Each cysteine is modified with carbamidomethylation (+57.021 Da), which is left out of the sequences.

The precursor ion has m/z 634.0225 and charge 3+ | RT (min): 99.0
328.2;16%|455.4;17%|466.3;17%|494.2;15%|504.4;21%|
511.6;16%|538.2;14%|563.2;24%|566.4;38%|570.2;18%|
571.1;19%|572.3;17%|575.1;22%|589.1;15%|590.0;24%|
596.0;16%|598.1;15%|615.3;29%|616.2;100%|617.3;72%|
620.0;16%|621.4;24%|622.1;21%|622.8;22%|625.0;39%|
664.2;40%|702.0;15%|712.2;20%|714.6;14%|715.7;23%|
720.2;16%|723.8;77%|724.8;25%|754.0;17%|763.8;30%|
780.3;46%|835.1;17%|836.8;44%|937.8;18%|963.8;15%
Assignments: {"y12^2": 723.8, "y13^2": 780.3, "y14^2": 836.8, "y15^3": 596.0, "b4": 455.4, "b10^2": 590.0, "b13^2": 763.8, "b5-NH3": 566.4}
Proposed sequence: DLLIKEPQLQSM[Oxidation]LSLR, fairly confident
Modified residues: oxidation on M12
Molecular formula: C83H146N22O26S
Error: -2.2 ppm
Bonds covered: 6 of 15
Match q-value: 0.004
Protein match: Protein TANC1 (TANC1, Q9C0D5)
Location: 540-555
Species: Homo sapiens
Order not fixed by the main ion series: K5-Q10, S11-L13, S14-R16

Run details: The biological source of the sample is Homo sapiens. Conditions of this sample: strain: CAL-51; material: cell lysate immunoprecipitate; health: breast carcinoma; treatment: control IgG; extract: SDS-PAGE gel band above 170 kDa. Digestion of the proteins employed trypsin. The experiment used LTQ Orbitrap Elite as its mass spectrometer. The fragment scans are low resolution (about ±0.5 m/z).